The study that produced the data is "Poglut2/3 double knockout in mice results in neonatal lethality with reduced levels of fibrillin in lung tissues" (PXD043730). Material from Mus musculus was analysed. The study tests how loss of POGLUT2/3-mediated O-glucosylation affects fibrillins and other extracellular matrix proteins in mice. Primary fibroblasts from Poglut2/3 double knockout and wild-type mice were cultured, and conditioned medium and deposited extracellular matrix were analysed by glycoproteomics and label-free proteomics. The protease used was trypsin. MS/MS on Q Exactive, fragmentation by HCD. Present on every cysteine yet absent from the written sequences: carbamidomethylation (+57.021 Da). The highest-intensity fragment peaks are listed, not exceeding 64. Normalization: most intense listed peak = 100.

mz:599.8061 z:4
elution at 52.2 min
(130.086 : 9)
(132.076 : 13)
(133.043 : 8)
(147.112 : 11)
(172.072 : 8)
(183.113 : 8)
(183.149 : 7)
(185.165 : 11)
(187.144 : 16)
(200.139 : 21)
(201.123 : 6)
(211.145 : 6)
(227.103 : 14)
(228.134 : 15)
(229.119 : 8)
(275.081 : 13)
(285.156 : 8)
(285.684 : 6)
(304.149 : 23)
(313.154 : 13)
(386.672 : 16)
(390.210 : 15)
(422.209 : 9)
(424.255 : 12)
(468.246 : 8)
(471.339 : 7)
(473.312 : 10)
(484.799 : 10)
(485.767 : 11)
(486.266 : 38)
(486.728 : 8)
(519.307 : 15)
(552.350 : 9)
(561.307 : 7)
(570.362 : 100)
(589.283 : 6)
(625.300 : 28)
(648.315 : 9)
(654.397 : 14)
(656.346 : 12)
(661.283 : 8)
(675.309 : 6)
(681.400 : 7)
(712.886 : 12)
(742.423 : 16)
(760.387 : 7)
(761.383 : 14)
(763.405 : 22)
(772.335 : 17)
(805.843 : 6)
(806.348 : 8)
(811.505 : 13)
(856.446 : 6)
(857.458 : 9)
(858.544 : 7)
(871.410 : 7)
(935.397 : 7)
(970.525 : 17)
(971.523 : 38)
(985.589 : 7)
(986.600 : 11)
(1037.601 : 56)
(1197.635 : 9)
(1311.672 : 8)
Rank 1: KFTTM(ox)M(ox)VTLNCPELQPPTKK
ID confidence: 99%
Modified residues: oxidation on M5 and oxidation on M6 | Formula: C104H174N26O32S3 | Monoisotopic mass: 2395.1950 Da | Error: +0.1 ppm | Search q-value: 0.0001 | Source protein: Gremlin-1 (Grem1, O70326) | Protein positions: 148-167 | Species: Mus musculus | Neutral mass: 2395.195 Da
Explained peaks: y1-17 at 130.086 | imm C(cam) at 133.043 | y1 at 147.112 | int VT-18 at 183.113 | int LN-28 at 200.139 | int VT at 201.123 | int PE at 227.103 | int LN at 228.134 | int NC at 275.081 | y5^2 at 285.684 | b5-18^2 at 304.149 | b5^2 at 313.154 | b6^2 at 386.672 | int PPTK at 424.255 | int PELQ at 468.246 | y4 at 473.312 | b8^2 at 486.728 | y9^2 at 519.307 | y5-18 at 552.350 | b5-64 at 561.307 | y5 at 570.362 | b5 at 625.300 | y11^2 at 656.346 | y6-17 at 681.400 | y12^2 at 712.886 | y13^2 at 763.405 | b6 at 772.335 | y7 at 811.505 | b7 at 871.410 | y9 at 1037.601 | y10 at 1197.635 | y11 at 1311.672